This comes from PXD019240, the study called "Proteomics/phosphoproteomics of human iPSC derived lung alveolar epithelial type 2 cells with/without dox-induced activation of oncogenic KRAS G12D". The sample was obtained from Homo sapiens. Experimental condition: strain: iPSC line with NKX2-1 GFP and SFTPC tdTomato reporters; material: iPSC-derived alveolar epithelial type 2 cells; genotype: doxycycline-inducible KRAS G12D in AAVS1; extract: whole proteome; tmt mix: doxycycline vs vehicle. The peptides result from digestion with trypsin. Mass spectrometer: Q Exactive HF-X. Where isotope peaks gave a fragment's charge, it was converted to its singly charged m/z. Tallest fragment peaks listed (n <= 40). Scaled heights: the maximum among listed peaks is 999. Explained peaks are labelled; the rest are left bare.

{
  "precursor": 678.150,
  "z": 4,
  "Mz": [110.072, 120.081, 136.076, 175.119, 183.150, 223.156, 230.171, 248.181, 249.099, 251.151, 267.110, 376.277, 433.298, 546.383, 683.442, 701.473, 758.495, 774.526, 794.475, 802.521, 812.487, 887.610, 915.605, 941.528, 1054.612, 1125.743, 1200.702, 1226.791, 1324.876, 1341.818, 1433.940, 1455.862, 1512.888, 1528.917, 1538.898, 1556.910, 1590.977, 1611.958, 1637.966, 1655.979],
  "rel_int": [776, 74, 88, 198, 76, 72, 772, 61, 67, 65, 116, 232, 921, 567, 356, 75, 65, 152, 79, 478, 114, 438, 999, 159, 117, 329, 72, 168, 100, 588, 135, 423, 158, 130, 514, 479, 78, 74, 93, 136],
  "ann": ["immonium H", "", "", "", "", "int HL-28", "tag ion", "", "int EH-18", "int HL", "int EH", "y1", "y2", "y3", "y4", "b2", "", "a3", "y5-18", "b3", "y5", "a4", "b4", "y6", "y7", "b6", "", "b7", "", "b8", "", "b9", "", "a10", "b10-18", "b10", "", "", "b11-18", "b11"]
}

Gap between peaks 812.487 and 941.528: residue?
That is a gap of 129.041, so it matches glutamate (E) (residue mass 129.043).

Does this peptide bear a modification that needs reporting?
Yes. The peptide carries the following: a TMT 6/10/11-plex tag on the N-terminus, a TMT 6/10/11-plex tag on K2 and a TMT 6/10/11-plex tag on K18.

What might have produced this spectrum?
[TMT6plex]-NK[TMT6plex]TIPLTDNTVIEEHLGK[TMT6plex] (confidence 0.99)